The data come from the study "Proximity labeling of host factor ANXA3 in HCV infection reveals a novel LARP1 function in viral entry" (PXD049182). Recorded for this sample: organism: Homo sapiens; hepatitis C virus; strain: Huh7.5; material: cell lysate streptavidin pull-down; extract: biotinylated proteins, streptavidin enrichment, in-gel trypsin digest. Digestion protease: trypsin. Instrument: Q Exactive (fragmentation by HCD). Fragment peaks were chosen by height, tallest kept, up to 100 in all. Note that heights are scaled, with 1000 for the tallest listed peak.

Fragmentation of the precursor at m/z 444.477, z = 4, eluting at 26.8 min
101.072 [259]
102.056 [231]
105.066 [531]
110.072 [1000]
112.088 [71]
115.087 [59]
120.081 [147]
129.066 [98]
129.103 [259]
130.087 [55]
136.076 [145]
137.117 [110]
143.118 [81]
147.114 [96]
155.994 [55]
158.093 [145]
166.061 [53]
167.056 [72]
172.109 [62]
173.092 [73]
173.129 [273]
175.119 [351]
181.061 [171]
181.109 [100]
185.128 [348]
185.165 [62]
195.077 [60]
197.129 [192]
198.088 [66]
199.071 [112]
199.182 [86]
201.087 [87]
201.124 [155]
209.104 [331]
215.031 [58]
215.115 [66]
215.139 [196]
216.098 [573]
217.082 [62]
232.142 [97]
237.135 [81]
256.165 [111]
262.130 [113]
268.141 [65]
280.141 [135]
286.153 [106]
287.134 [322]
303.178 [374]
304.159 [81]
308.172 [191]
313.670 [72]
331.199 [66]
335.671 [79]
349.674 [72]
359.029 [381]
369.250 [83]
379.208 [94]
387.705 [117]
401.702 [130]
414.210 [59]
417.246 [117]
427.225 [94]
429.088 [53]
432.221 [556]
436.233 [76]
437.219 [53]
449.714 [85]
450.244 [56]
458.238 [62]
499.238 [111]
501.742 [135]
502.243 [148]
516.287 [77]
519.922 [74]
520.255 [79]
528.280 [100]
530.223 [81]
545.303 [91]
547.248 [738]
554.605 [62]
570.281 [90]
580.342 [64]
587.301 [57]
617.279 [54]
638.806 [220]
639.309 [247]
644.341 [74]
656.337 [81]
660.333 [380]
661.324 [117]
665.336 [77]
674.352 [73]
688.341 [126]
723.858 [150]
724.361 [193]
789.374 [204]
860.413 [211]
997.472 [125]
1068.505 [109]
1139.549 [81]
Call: ISQAVHAAHAEIN[+0.9840]EAGR (confidence 0.99)
Mods: deamidation on N13
Formula: C74H119N25O26
Calculated mass: 1773.8758 Da
Share of listed intensity explained: 50%
Bonds covered: 16 of 16
Protein: Ovalbumin (SERPINB14, P01012)
Position in protein: 324-340
Neutral mass: 1773.879 Da
Ions assigned: y1 = 175.119, y2 = 232.142, y3 = 303.178, y4 = 432.221, y5 = 547.248, y6 = 660.333, y7 = 789.374, y8 = 860.413, y9 = 997.472, y9 2+ = 499.238, y10 = 1068.505, y11 = 1139.549, y11 2+ = 570.281, y12 2+ = 638.806, y13 2+ = 688.341, y14 2+ = 723.858, y16 3+ = 554.605, b2 = 201.124, y1-NH3 = 158.093, y2-NH3 = 215.115, y3-NH3 = 286.153, y4-H2O = 414.210, y5-NH3 = 530.223, a2 = 173.129, internal HAA = 280.141, internal SQA = 287.134, internal AVH = 308.172, internal AVHA = 379.208, internal QAVH = 436.233, imm(Q) = 101.072, imm(E) = 102.056, imm(H) = 110.072, imm(R-NH3) = 112.088, y12 2+ isotope = 639.309, y14 2+ isotope = 724.361